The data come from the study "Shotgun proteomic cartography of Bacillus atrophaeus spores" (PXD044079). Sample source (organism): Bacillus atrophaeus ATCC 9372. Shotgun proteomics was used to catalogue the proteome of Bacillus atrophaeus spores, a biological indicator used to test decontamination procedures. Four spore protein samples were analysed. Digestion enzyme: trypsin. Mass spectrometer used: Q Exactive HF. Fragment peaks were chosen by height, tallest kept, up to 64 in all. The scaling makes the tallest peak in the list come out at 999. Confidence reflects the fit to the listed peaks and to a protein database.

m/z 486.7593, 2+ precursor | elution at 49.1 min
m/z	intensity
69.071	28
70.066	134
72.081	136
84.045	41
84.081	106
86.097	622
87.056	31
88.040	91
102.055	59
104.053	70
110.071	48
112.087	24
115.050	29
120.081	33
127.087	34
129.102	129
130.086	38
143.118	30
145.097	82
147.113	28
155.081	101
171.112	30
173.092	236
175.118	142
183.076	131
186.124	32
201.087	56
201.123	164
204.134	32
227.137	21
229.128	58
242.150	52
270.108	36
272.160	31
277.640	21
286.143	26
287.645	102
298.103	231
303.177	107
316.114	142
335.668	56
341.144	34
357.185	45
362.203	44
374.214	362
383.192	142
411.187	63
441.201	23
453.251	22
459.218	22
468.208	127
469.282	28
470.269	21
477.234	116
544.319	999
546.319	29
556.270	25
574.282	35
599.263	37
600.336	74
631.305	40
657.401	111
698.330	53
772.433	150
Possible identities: {"EADIGIAGAR": "firm, 99%"}
Mods: none; Calculated mass: 971.5036 Da; Precursor mass error: +0.5 ppm; Backbone bonds with an ion: 6 of 9; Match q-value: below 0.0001; Protein match: 4-hydroxy-3-methylbut-2-en-1-yl diphosphate synthase (flavodoxin) (ispG, A0ABM5LZ20); Protein positions: 313-322; Order not fixed by the main ion series: E1-A2, G5-I6, G8-A9
Labelled peaks: 544.319 is y_6, 86.097 is imm L/I, 374.214 is y_4, 173.092 is a_2, 298.103 is b_3-18, 772.433 is y_8, 316.114 is b_3, 175.118 is y_1, 183.076 is b_2-18, 468.208 is b_5-18, 657.401 is y_7, 303.177 is y_3, 88.040 is imm D, 411.187 is b_4-18, 102.055 is a_1, 229.128 is y_2-17, 201.087 is b_2, 242.150 is int. GIA, 357.185 is y_4-17, 84.045 is imm E-18, 143.118 is int. IG-28, 171.112 is int. IG, 112.087 is imm R-17, 470.269 is y_5-17